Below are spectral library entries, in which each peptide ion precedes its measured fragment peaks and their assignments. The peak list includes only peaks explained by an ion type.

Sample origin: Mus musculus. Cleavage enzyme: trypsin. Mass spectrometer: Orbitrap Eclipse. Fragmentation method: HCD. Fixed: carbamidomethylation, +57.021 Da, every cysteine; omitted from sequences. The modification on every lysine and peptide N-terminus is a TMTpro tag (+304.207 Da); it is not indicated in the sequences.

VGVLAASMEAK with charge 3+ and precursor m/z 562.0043
```text
(940.509,4) <y6>
(902.563,18) <b7>
(884.552,42) <b7-H2O>
(869.472,12) <y5>
(851.461,3) <y5-H2O>
(815.531,24) <b6>
(782.440,17) <y4>
(744.494,46) <b5>
(673.457,100) <b4>
(651.400,52) <y3>
(645.462,4) <a4>
(633.389,13) <y3-H2O>
(560.373,94) <b3>
(532.378,10) <a3>
(522.357,77) <y2>
(461.305,17) <b2>
(451.320,68) <y1>
(404.283,10) <b1>
(348.123,3) <int. SME>
(305.215,8) <intact tag>
(261.090,6) <int. ME>
(233.096,4) <int. ME-CO>
(230.114,3) <int. AAS>
(226.164,3) <y1^2>
(219.080,5) <int. SM>
(212.103,11) <int. AAS-H2O>
(191.085,8) <int. SM-CO>
(143.082,7) <int. AA>
```
Probability: 99%

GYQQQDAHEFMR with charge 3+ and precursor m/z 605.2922
```text
(1289.572,7) <y10>
(1161.512,21) <y9>
(1144.484,18) <y9-NH3>
(1143.502,6) <y9-H2O>
(1095.540,8) <b7>
(1033.452,39) <y8>
(1024.502,16) <b6>
(1016.426,18) <y8-NH3>
(1007.477,5) <b6-NH3>
(905.394,63) <y7>
(888.368,4) <y7-NH3>
(790.367,73) <y6>
(781.417,18) <b4>
(753.421,6) <a4>
(719.330,50) <y5>
(653.359,66) <b3>
(625.363,13) <a3>
(599.617,4) <precursor-NH3^3>
(582.271,64) <y4>
(572.746,8) <y9-NH3^2>
(572.253,5) <y9-H2O^2>
(564.260,7) <y4-H2O>
(525.300,100) <b2>
(508.717,6) <y8-NH3^2>
(508.226,6) <y8-H2O^2>
(497.305,37) <a2>
(453.228,34) <y3>
(453.173,6) <int. DAHE>
(395.687,7) <y6^2>
(362.236,62) <b1>
(360.169,29) <y5^2>
(338.146,9) <int. AHE>
(324.130,5) <int. DAH>
(306.159,7) <y2>
(305.215,5) <intact tag>
(289.133,6) <y2-NH3>
(267.109,8) <int. HE>
(257.124,4) <int. QQ>
(244.093,6) <int. QD>
(239.114,7) <int. HE-CO>
(216.098,5) <int. QD-CO>
(209.104,7) <int. AH>
(175.119,26) <y1>
(158.093,4) <y1-NH3>
(136.076,25) <Imm-Y>
(110.071,25) <Imm-H>
```
Probability: 99%

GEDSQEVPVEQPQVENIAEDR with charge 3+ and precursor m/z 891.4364
```text
(1624.800,51) <y14 M+1>
(1623.796,31) <y14>
(1606.780,5) <y14-NH3>
(1526.744,4) <y13>
(1428.678,13) <y12 M+1>
(1427.678,13) <y12>
(1410.666,5) <y12-H2O M+1>
(1409.668,4) <y12-H2O>
(1298.633,10) <y11>
(1281.611,9) <y11-NH3>
(1170.574,88) <y10>
(1153.547,3) <y10-NH3>
(1073.523,8) <y9>
(1056.498,4) <y9-NH3>
(1049.507,54) <b7>
(1021.511,12) <a7>
(950.438,100) <b6>
(945.464,15) <y8>
(922.444,15) <a6>
(846.395,15) <y7>
(821.396,27) <b5>
(803.388,4) <b5-H2O>
(793.398,4) <a5>
(717.352,14) <y6>
(693.338,20) <b4>
(675.326,6) <b4-H2O>
(640.815,4) <y11-H2O^2>
(606.305,34) <b3>
(603.309,4) <y5>
(585.791,7) <y10^2>
(491.279,12) <b2>
(490.226,13) <y4>
(454.230,19) <int. QEVP>
(419.189,3) <y3>
(362.236,6) <b1>
(326.171,18) <int. EVP>
(325.187,4) <int. PQV>
(290.146,7) <y2>
(258.108,8) <int. QE>
(226.119,10) <int. QP>
(197.128,23) <int. VP>
(175.119,13) <y1>
(169.134,23) <int. VP-CO>
```
Probability: 99%

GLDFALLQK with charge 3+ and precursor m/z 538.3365
```text
(921.537,36) <b6>
(893.541,3) <a6>
(808.453,100) <b5>
(805.549,3) <y4>
(790.437,2) <b5-H2O>
(780.458,8) <a5>
(737.416,49) <b4>
(709.420,4) <a4>
(692.464,20) <y3>
(675.442,2) <y3-NH3>
(590.348,51) <b3>
(579.379,45) <y2>
(562.353,26) <a3>
(561.369,4) <y2-H2O>
(475.319,3) <b2>
(451.321,44) <y1>
(362.236,3) <b1>
(305.215,5) <intact tag>
(290.193,4) <y2^2>
(281.681,6) <y2-NH3^2>
(242.151,2) <int. LQ>
(120.081,16) <Imm-F>
```
Probability: 99%

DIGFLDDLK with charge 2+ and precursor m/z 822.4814
```text
(1224.717,33) <y8>
(1193.637,30) <b8>
(1165.645,7) <a8>
(1111.632,43) <y7>
(1080.553,94) <b7>
(1054.611,11) <y6>
(965.526,62) <b6>
(907.542,29) <y5>
(850.499,28) <b5>
(794.458,26) <y4>
(737.416,44) <b4>
(709.421,22) <a4>
(679.431,47) <y3>
(590.347,30) <b3>
(564.404,79) <y2>
(533.325,36) <b2>
(505.331,15) <a2>
(451.320,64) <y1>
(420.242,100) <b1>
(305.214,27) <intact tag>
(120.081,12) <Imm-F>
```
Probability: 99%